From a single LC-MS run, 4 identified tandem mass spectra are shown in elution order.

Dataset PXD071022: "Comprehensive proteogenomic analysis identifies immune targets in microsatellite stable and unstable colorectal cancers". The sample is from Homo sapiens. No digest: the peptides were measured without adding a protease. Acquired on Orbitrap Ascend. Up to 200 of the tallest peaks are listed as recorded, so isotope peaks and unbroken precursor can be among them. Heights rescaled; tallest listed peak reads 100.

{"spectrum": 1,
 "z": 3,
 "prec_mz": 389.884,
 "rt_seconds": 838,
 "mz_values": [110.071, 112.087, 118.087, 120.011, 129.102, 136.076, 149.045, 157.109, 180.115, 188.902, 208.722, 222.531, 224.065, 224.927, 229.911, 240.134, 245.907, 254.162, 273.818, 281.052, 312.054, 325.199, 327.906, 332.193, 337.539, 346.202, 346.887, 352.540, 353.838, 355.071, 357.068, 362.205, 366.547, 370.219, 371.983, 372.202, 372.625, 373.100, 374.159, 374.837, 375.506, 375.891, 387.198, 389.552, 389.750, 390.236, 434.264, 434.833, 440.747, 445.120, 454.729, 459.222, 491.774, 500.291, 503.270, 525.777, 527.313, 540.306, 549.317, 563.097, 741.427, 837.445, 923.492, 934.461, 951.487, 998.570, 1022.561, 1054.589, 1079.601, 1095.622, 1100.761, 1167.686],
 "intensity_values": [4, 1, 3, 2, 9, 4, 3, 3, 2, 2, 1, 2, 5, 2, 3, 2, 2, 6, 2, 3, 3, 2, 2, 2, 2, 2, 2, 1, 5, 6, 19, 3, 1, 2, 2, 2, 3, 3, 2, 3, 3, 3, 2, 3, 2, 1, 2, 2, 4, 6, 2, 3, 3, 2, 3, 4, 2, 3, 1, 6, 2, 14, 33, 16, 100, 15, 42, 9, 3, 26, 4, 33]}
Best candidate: RPANQRNNVV
Confidence: near certain, 99%
PTMs: none
Molecular formula: C47H82N20O15
Bonds covered: 6 of 9
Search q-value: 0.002
Source protein: Partitioning defective 6 homolog beta (PARD6B, Q9BYG5)
Observed mass: 1166.630 Da
Interpreted peaks: y1 at 118.087, b2 at 254.162, b3 at 325.199, b6 2+ at 362.205, b7 at 837.445, b8 at 951.487, b9 2+ at 525.777, b8-NH3 at 934.461, a8 at 923.492, imm. R-NH3 at 112.087

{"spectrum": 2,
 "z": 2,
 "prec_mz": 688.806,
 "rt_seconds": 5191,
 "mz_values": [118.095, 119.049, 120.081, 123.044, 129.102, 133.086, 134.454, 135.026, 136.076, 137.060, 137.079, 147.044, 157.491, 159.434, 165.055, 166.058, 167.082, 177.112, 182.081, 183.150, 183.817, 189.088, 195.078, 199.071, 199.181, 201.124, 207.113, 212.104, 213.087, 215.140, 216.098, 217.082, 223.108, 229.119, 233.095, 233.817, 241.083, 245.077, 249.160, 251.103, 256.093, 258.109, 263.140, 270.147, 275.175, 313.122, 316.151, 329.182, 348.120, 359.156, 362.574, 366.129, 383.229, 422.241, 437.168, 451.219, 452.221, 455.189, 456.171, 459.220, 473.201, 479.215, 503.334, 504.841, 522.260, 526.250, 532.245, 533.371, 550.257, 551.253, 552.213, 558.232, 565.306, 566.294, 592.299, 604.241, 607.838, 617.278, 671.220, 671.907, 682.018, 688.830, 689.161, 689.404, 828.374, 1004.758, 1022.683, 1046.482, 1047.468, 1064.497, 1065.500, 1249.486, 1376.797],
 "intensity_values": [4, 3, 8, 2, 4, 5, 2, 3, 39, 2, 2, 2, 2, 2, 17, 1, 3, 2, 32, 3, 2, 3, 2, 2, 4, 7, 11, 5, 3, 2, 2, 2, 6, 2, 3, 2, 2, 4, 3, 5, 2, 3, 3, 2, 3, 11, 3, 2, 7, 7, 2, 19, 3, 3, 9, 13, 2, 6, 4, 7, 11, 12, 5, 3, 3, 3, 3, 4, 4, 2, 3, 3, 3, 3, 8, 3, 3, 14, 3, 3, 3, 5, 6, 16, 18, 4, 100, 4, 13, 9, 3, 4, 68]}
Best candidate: YSDIINTQEMY
Confidence: near certain, 99%
PTMs: none
Molecular formula: C60H89N13O22S
Bonds covered: 6 of 10
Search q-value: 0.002
Source protein: Amyloid-beta A4 precursor protein-binding family A member 2 (APBA2, Q99767)
Observed mass: 1375.597 Da
Interpreted peaks: y1 at 182.081, y2 at 313.122, b2 at 251.103, b3 at 366.129, b4 at 479.215, b5 at 592.299, b9 at 1064.497, y4-H2O at 552.213, b2-H2O at 233.095, b3-H2O at 348.120, b9-H2O at 1046.482, b9-NH3 at 1047.468, a2 at 223.108, a4 at 451.219, internal SDI at 316.151, internal INT at 329.182, internal TQE at 359.156, internal NTQE at 473.201, imm. Y at 136.076, imm. Y isotope at 137.079, a4 isotope at 452.221, b9 isotope at 1065.500

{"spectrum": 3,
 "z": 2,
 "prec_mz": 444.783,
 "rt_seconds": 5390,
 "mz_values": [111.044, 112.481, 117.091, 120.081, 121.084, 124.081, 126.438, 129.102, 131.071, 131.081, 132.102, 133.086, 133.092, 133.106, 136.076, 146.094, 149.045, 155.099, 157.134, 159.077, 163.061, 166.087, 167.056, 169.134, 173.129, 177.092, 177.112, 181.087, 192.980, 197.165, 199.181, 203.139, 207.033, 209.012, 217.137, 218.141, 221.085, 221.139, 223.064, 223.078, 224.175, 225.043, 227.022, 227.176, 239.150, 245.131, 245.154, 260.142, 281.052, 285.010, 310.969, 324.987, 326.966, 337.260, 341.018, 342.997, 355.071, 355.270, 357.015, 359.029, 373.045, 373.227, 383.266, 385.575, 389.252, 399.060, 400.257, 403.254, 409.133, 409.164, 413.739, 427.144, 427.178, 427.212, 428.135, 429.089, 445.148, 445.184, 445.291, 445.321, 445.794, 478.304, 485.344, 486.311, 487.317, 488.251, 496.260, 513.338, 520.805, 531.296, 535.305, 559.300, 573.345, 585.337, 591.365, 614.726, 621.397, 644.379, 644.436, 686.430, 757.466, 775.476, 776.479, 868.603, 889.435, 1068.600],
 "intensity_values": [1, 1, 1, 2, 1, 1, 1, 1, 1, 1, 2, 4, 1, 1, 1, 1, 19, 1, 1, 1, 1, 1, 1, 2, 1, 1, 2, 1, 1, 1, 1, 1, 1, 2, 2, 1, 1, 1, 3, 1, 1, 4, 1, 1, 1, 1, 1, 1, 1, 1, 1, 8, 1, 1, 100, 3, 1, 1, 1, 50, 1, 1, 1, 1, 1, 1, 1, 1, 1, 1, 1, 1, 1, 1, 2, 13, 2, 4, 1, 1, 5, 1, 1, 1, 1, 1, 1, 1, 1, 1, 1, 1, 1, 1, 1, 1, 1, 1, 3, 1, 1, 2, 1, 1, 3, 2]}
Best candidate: IMKIISAL
Confidence: very likely, 90%
PTMs: none
Molecular formula: C41H77N9O10S
Bonds covered: 6 of 7
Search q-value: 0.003
Source protein: NBAS subunit of NRZ tethering complex (NBAS, A2RRP1)
Observed mass: 887.551 Da
Interpreted peaks: y1 at 132.102, y2 at 203.139, y4 at 403.254, y6 at 644.436, y7 at 775.476, b2 at 245.131, b3 at 373.227, b4 at 486.311, b6 at 686.430, b7 at 757.466, a2 at 217.137, y1 isotope at 133.106, a2 isotope at 218.141, b4 isotope at 487.317, y7 isotope at 776.479

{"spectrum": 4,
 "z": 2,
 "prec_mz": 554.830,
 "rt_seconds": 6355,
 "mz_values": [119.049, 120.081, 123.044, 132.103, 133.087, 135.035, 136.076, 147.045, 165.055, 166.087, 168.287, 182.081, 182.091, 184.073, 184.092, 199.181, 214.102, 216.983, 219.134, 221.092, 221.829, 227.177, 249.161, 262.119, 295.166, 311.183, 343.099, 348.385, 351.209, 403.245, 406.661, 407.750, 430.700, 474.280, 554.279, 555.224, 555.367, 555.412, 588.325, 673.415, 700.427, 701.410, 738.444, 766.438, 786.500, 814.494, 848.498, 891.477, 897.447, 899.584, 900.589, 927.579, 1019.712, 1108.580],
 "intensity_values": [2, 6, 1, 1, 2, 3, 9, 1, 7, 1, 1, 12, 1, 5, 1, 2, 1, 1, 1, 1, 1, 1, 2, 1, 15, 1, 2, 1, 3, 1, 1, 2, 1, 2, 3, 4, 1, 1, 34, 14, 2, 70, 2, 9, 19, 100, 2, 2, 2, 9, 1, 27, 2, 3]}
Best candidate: RVFANILLY
Confidence: near certain, 99%
PTMs: none
Molecular formula: C54H85N13O12
Bonds covered: 6 of 8
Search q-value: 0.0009
Source protein: Eukaryotic translation initiation factor 3 subunit L (EIF3L, Q9Y262)
Observed mass: 1107.645 Da
Interpreted peaks: y1 at 182.081, y2 at 295.166, b3 at 403.245, b4 at 474.280, b5 at 588.325, b6 at 701.410, b6 2+ at 351.209, b7 at 814.494, b7 2+ at 407.750, b8 at 927.579, a6 at 673.415, a7 at 786.500, a8 at 899.584, internal IL-CO at 199.181, internal IL at 227.177, imm. F at 120.081, imm. Y at 136.076, a8 isotope at 900.589